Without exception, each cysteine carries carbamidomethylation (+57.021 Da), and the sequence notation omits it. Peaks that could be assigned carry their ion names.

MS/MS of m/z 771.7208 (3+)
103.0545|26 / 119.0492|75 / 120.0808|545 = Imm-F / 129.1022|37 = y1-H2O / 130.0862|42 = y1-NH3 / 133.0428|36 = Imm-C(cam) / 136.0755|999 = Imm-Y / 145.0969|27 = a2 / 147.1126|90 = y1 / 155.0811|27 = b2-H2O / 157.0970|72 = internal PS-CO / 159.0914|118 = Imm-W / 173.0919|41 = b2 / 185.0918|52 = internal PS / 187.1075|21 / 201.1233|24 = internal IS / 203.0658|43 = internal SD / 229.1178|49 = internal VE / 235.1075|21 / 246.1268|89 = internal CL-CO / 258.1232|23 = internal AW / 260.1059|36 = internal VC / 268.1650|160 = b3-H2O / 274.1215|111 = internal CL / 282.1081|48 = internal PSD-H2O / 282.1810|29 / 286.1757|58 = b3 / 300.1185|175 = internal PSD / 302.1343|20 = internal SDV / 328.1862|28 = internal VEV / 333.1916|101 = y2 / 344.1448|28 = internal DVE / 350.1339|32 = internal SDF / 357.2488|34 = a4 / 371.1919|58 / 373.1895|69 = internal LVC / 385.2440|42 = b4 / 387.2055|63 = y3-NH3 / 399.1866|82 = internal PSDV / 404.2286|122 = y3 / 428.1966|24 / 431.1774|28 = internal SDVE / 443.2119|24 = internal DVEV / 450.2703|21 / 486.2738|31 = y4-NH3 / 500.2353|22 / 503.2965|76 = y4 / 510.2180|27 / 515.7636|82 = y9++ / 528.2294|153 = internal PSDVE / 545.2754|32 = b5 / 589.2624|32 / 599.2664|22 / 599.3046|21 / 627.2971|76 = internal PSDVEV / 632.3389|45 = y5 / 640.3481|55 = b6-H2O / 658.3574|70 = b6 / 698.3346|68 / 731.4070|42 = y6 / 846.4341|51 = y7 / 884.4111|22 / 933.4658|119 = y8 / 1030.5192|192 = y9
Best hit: ATLVCLISDFYPSDVEVAWK
Reliability: 99%
Other candidates: none
Mods: only the fixed ones | Molecular formula: C107H161N23O32S | Calculated mass: 2312.1399 Da | Observed mass: 2312.141 Da | Residues whose order the peaks leave open: A1-T2, I7-Y11

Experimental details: Sample: Rattus norvegicus. The protease used was trypsin.